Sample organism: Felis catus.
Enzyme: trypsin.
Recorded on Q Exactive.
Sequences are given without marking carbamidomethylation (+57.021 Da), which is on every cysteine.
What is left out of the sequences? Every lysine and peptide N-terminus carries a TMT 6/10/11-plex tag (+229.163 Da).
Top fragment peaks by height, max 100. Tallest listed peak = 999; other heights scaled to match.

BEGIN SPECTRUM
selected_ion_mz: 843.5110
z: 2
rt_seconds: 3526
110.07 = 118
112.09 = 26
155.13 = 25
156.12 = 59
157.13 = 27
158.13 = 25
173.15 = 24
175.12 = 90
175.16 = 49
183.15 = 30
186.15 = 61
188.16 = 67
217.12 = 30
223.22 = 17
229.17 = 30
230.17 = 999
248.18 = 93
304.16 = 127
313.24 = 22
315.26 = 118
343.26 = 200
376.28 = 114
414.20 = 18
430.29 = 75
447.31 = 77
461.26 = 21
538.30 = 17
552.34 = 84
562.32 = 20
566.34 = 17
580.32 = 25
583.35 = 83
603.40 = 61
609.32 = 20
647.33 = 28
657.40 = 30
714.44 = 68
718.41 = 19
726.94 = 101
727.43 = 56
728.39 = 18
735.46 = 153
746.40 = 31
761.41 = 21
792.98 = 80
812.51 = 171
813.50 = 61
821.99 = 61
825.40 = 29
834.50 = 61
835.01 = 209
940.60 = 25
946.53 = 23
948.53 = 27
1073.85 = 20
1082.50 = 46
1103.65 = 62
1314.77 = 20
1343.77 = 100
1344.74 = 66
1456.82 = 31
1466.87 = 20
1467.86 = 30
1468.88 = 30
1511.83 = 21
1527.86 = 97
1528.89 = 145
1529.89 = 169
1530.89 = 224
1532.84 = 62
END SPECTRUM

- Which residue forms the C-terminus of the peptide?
  Threonine [T].

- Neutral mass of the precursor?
  Subtract 1.00728 from the m/z and multiply the result by 2: 1685.007 Da.

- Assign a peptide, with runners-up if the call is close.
  LSCGVKPIRPT (99%)

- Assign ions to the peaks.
  217.12 y2, 583.35 y5, 940.60 y6, 1343.77 y10, 343.26 b1, 430.29 b2, 647.33 b4, 746.40 b5, 1103.65 b6, 552.34 b6^2, 657.40 b8^2, 735.46 b9^2, 566.34 y5-17, 728.39 b5-18, 726.94 b9-17^2, 315.26 a1, 562.32 a3, 718.41 a5, 834.50 p-18^2, 835.01 p-17^2, 112.09 imm(R-17), 230.17 tag ion

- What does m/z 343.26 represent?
  m/z 343.26 is labelled b1, which refers to the first residue (L), charge 1+.

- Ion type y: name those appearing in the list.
  y2, y5, y6 and y10.

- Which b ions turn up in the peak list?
  b1, b2, b4, b5, b6, b8 and b9.